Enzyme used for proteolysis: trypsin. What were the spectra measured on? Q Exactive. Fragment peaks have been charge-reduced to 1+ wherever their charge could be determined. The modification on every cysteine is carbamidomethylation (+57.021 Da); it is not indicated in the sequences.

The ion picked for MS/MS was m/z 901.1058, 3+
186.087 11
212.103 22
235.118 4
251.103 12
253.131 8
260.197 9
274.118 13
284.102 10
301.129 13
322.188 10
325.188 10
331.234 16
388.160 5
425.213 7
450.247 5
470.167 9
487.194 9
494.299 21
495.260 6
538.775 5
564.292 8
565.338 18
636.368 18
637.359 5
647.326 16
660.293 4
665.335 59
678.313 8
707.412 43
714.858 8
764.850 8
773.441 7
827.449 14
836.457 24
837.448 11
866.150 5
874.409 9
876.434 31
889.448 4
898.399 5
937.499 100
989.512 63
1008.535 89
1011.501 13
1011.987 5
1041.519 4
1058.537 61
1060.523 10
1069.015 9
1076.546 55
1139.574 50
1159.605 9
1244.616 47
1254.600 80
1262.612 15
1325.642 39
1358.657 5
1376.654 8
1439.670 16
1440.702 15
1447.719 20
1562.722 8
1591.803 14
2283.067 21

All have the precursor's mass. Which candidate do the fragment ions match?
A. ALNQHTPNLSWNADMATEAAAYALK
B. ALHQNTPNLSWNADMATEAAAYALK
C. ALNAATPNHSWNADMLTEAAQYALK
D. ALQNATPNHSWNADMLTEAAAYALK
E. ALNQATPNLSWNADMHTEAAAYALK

B, sequence ALHQNTPNLSWNADMATEAAAYALK.

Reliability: 99%
Annotated peaks: 186.087 (internal-NA), 212.103 (internal-PN), 260.197 (y2), 274.118 (internal-SW), 301.129 (internal-WN), 322.188 (b3), 325.188 (internal-PNL), 331.234 (y3), 388.160 (internal-SWN), 450.247 (b4), 487.194 (internal-WNAD), 494.299 (y4), 495.260 (b9^2), 538.775 (b10^2), 564.292 (b5), 565.338 (y5), 636.368 (y6), 647.326 (b6-H2O), 665.335 (b6), 707.412 (y7), 836.457 (y8), 874.409 (b16-NH3^2), 876.434 (b8), 937.499 (y9), 989.512 (b9), 1008.535 (y10), 1058.537 (b10-H2O), 1060.523 (y20-H2O^2), 1076.546 (b10), 1139.574 (y11), 1244.616 (b11-H2O), 1254.600 (y12), 1262.612 (b11), 1325.642 (y13), 1358.657 (b12-H2O), 1376.654 (b12), 1439.670 (y14), 1447.719 (b13), 1562.722 (b14)